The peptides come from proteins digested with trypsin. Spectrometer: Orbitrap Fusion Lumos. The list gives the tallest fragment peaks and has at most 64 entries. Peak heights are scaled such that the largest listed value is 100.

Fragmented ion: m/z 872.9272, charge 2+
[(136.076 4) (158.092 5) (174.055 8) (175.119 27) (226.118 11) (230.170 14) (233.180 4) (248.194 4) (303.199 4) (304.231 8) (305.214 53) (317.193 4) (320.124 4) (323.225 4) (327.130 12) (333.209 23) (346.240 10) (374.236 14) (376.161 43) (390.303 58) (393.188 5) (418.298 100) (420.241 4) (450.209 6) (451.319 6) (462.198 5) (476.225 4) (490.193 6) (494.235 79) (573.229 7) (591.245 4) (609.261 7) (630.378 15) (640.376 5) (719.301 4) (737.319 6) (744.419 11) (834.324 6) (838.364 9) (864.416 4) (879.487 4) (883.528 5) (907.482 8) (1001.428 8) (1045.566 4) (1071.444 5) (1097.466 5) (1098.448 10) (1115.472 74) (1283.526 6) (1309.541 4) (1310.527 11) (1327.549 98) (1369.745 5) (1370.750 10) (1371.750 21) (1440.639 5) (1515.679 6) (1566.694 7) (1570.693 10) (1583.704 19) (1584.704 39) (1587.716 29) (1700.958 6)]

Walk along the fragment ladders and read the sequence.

Precursor record: m/z 872.9272 | charge 2+ | neutral mass 1743.840 Da.

Here is the y series, read from the C-terminus and starting from water plus a proton (19.018):
y1 175.119: +156.101 = R
y? 393.188: +218.069 = perhaps A + M(+15.99), or M + S (order unknown)
y? 494.235: +101.047 = T
y? 609.261: +115.026 = D
y? 737.319: +128.058 = Q
y? 838.364: +101.045 = T
y? 1001.428: +163.064 = Y
y? 1115.472: +114.044 = N
y? 1327.549: +212.077 = perhaps D + P (order unknown)
Interval from the last y ion to the full peptide (MH+): 417.30 = L/I with the terminal +304.21

Reading from the N-terminal end, the b series starts at a proton (1.007):
b1 418.298: +417.291 = L/I with the terminal +304.21
b3 630.378: +212.080 = perhaps D + P (order unknown)
b4 744.419: +114.041 = N
b5 907.482: +163.063 = Y

These singly charged ions give only part of the sequence: (tmtpro)-L<gap 212.080>NYTQDT<gap 218.069>R. I and L are not distinguished.

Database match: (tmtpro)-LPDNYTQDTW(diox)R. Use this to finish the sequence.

PD accounts for the 212.080 gap (calc. 212.080).
W(diox) accounts for the 218.069 gap (calc. 218.069).
The peptide's calculated mass is 1743.839 Da.

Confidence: probable
Fragment ions:
136.076,imm(Y)
158.092,y1-NH3
175.119,y1
305.214,whole tag
320.124,int TW(diox)
327.130,int PDN
376.161,y2-NH3
390.303,a1
393.188,y2
418.298,b1
476.225,y3-H2O
490.193,int PDNY
494.235,y3
591.245,y4-H2O
609.261,y4
630.378,b3
719.301,y5-H2O
737.319,y5
744.419,b4
838.364,y6
864.416,parent-NH3++
879.487,a5
907.482,b5
1001.428,y7
1097.466,y8-H2O
1098.448,y8-NH3
1115.472,y8
1309.541,y10-H2O
1310.527,y10-NH3
1327.549,y10